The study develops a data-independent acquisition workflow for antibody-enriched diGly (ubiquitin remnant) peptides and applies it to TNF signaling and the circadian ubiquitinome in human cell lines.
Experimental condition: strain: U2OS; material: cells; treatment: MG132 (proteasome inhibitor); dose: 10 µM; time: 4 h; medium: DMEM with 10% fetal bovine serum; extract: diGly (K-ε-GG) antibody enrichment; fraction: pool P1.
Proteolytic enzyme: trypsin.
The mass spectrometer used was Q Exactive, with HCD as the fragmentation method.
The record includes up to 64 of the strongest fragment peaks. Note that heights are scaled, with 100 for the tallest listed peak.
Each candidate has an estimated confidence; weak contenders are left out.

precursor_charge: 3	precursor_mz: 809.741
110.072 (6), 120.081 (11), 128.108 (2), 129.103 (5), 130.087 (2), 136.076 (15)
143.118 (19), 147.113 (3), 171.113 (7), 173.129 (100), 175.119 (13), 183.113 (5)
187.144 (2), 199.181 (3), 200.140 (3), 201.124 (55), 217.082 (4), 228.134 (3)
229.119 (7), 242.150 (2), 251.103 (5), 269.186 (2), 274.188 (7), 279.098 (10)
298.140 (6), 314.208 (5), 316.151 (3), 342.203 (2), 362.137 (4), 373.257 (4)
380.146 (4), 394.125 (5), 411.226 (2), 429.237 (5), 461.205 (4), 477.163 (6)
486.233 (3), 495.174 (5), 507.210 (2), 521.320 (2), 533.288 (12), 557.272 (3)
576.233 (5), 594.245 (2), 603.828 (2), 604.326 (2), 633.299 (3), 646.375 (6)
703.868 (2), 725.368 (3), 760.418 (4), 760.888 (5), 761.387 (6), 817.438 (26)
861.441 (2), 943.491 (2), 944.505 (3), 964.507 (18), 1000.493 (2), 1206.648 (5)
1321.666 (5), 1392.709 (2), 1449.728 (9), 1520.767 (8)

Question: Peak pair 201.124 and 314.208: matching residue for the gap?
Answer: Here the gap is 113.084, a match for leucine or isoleucine (L/I) with its residue mass of 113.084.

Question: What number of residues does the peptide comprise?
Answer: Residue count: 21.

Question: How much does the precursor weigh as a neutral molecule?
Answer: The neutral mass is 2426.201 Da, from (m/z − 1.00728) × 3.

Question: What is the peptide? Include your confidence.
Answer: SLLDYDTVAGADK(+114.04)FGNIC(+57.02)VVR
Confidence in the match: 0.99

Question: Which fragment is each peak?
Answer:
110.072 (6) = unknown, 120.081 (11) = imm. F, 128.108 (2) = unknown, 129.103 (5) = unknown, 130.087 (2) = unknown, 136.076 (15) = imm. Y
143.118 (19) = internal-VA-CO, 147.113 (3) = unknown, 171.113 (7) = internal-VA, 173.129 (100) = a2, 175.119 (13) = y1, 183.113 (5) = b2-H2O
187.144 (2) = unknown, 199.181 (3) = unknown, 200.140 (3) = internal-NI-CO, 201.124 (55) = b2, 217.082 (4) = internal-DT, 228.134 (3) = internal-NI
229.119 (7) = internal-LD, 242.150 (2) = unknown, 251.103 (5) = internal-DY-CO, 269.186 (2) = unknown, 274.188 (7) = y2, 279.098 (10) = internal-DY
298.140 (6) = internal-DTV-H2O, 314.208 (5) = b3, 316.151 (3) = internal-DTV, 342.203 (2) = internal-LLD, 362.137 (4) = internal-YDT-H2O, 373.257 (4) = y3
380.146 (4) = internal-YDT, 394.125 (5) = internal-DYD, 411.226 (2) = b4-H2O, 429.237 (5) = b4, 461.205 (4) = unknown, 477.163 (6) = unknown
486.233 (3) = internal-GADK(+114.04), 495.174 (5) = internal-DYDT, 507.210 (2) = internal-LDYD, 521.320 (2) = unknown, 533.288 (12) = y4, 557.272 (3) = unknown
576.233 (5) = unknown, 594.245 (2) = unknown, 603.828 (2) = y9^2, 604.326 (2) = y9^2 M+1, 633.299 (3) = unknown, 646.375 (6) = y5
703.868 (2) = unknown, 725.368 (3) = y12^2, 760.418 (4) = y6, 760.888 (5) = y13^2, 761.387 (6) = y13^2 M+1, 817.438 (26) = y7
861.441 (2) = unknown, 943.491 (2) = unknown, 944.505 (3) = unknown, 964.507 (18) = y8, 1000.493 (2) = unknown, 1206.648 (5) = y9
1321.666 (5) = y10, 1392.709 (2) = y11, 1449.728 (9) = y12, 1520.767 (8) = y13

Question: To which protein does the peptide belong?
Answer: Splicing factor 3B subunit 3 (SF3B3, Q15393), residues 1037 to 1057.

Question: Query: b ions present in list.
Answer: b2, b3 and b4.

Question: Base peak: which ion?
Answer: The ion a2 accounts for m/z 173.129: the first 2 residues (SL), charge 1+, minus CO.